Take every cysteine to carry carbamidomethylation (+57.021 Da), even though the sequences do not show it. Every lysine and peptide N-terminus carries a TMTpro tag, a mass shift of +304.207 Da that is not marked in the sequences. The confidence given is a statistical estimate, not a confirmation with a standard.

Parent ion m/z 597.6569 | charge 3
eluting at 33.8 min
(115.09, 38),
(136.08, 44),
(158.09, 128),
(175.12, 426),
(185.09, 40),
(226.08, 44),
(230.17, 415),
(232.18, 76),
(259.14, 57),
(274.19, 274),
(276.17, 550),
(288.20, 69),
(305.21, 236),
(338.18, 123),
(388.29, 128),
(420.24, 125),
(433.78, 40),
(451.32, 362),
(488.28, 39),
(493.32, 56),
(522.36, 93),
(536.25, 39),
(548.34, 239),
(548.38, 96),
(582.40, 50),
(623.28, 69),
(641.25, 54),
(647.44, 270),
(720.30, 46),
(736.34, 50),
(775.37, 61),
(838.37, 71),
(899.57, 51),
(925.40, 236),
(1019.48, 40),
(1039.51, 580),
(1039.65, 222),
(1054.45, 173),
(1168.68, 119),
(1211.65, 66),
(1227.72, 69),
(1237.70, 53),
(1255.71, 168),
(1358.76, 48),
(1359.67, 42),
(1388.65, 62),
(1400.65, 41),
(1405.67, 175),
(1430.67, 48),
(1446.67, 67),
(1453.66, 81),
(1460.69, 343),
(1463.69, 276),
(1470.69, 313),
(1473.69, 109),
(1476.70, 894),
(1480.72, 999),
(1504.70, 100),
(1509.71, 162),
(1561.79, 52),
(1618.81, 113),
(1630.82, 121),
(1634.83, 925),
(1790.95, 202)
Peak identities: 158.09 y1-NH3; 175.12 y1; 259.14 y2-NH3; 276.17 y2; 305.21 intact tag; 433.78 b2 2+; 536.25 y4; 623.28 y5; 720.30 y6-NH3; 838.37 y7; 925.40 y8; 1054.45 y9; 1168.68 b5; 1227.72 a6; 1237.70 b6-H2O; 1255.71 b6; 1790.95 parent
Peptide call: KESTNSMETR, probability 99%
Mods: only the fixed ones
Molecular formula: C61[13C]14H129N17[15N]4O26S
Calculated mass: 1789.9489 Da
Precursor error: -0.0 ppm
Explained intensity: 24%
Protein's organism: Mus musculus
Neutral mass: 1789.949 Da

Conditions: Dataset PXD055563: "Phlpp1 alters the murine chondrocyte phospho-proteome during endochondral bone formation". The analysed material came from Mus musculus. Experimental condition: material: chondrocytes; extract: total protein (unenriched); fraction: 04. Digestion: trypsin. Mass spectrometer used: Orbitrap Fusion Lumos.